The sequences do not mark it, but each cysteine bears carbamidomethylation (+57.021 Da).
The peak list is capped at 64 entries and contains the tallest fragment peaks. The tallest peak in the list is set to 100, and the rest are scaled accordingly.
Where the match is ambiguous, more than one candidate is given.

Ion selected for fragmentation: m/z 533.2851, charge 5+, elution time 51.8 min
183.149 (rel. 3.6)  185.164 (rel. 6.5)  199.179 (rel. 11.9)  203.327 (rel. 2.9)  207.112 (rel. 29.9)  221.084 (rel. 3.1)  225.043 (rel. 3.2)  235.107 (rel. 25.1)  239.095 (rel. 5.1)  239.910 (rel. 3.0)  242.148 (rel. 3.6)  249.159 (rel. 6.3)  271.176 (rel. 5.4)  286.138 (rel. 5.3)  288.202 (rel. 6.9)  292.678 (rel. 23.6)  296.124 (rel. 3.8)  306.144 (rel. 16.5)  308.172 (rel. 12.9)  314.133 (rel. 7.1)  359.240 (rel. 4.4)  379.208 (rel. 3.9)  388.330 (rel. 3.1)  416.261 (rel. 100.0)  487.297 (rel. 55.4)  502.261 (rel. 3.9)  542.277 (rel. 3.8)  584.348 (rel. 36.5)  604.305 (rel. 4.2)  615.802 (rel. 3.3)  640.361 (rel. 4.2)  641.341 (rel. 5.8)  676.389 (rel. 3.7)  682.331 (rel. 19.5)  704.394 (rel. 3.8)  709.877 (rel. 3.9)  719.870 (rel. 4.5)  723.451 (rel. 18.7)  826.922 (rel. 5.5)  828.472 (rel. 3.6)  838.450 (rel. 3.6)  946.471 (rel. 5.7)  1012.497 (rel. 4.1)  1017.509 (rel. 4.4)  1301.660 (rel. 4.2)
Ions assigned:
* 288.20 = y2
* 359.24 = y3
* 416.26 = y4
* 487.30 = y5
* 584.35 = y6
* 292.68 = y6²⁺
* 235.11 = b2
* 306.14 = b3
* 542.28 = b5
* 641.34 = b6
* 826.92 = b15²⁺
* 271.18 = y2-NH3
* 207.11 = a2
* 242.15 = int. AAV
* 296.12 = int. PTD-H2O
* 308.17 = int. AVH
* 314.13 = int. PTD
* 379.21 = int. AAVH
First choice: YAAVHVHANVAHRPELPTDPAGALR [highly likely]
Mods: none; Monoisotopic mass: 2661.3888 Da; Mass error: +0.1 ppm; Explained intensity: 70%; Backbone bonds with an ion: 10 of 24; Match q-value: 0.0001; From protein: PPM-type phosphatase domain-containing protein (PPM1F, A0ABI8A8B7); Location: 208-232; Neutral mass: 2661.389 Da; Stretches of unproven order: Y1-A2, V4-H5, H7-E15, L16-D19, L24-R25

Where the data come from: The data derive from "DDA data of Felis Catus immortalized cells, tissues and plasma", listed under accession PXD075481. Derived from Felis catus. Conditions of this sample: material: brain tissue; health: healthy. Proteins were digested with trypsin. Acquisition details: instrument Q Exactive HF, fragmentation HCD.